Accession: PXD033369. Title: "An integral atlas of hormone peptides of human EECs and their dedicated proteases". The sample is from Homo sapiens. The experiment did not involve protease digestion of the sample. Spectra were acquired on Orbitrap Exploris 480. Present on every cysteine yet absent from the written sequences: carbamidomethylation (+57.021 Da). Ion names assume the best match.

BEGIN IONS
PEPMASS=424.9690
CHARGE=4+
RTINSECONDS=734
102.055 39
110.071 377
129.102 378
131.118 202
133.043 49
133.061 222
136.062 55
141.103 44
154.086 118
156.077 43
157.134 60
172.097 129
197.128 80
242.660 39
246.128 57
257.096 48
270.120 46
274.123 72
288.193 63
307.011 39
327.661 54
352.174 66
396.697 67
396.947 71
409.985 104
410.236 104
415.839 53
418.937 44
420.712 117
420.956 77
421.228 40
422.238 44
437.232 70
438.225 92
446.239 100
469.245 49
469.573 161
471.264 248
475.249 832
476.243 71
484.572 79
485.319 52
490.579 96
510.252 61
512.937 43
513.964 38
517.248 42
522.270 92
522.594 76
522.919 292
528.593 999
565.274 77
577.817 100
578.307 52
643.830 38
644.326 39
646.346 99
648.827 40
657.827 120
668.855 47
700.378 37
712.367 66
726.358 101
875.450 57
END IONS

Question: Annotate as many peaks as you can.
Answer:
m/z 133.061: y1 +N
m/z 270.120: y2 +H
m/z 565.274: y5 +PPT
m/z 875.450: y8 +PGR
m/z 438.225: y8++
m/z 522.270: y10++ +PA
m/z 668.855: y12++ +HR
m/z 446.239: y12+++
m/z 712.367: y13++ +S
m/z 475.249: y13+++
m/z 528.593: y14+++ +C
m/z 396.697: y14++++
m/z 274.123: b2 +LC
m/z 327.661: b5++ +SHR
m/z 246.128: a2
m/z 420.712: precursor-NH3++++
m/z 110.071: imm(H)
m/z 133.043: imm(C(cam))
m/z 396.947: y14++++ 13C

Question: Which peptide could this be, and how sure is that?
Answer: LCSHRPAPGRPPTHN
Conf.: confident